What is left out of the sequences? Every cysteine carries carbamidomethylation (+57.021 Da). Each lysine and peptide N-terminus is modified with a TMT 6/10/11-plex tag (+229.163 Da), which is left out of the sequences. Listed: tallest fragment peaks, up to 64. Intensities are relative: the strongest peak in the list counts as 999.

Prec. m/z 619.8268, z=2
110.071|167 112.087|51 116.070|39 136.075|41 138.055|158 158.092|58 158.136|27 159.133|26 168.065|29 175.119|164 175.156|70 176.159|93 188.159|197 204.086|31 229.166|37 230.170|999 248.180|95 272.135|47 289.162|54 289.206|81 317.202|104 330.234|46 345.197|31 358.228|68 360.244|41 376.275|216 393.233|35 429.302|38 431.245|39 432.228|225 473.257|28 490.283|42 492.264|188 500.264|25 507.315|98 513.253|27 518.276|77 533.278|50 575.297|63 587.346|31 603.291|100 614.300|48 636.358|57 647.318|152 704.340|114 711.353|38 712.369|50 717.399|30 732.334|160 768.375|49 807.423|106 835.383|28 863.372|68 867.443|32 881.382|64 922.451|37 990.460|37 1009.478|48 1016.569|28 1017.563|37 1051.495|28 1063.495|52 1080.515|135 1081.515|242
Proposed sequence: SDGNEMK
Confidence in the match: secure, 98%
Competing matches: none found
Molecular formula: C45[13C]8H89N11[15N]2O18S
Precursor mass error: +1.0 ppm
Intensity explained: 44%
Bonds covered: 5 of 6
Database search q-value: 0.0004
Protein: Isoform 2 of Transformation/transcription domain-associated protein (TRRAP, Q9Y4A5-2)
Species: Homo sapiens
Fragment matches: 230.17 is tag ion, 289.21 is a1+, 317.20 is b1+, 376.28 is y1+, 432.23 is b2+, 490.28 is y2-NH3+, 507.32 is y2+, 575.30 is a4+, 603.29 is b4+, 636.36 is y3+, 704.34 is a5+, 732.33 is b5+, 807.42 is y5+, 835.38 is a6+, 863.37 is b6+, 922.45 is y6+

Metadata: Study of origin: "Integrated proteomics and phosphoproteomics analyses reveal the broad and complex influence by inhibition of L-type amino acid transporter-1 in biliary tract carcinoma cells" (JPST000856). Sample source (organism): Homo sapiens. Experimental condition: strain: KKU-213; material: biliary tract cancer cells; extract: whole proteome. Proteins were digested with trypsin. What were the spectra measured on? Q Exactive.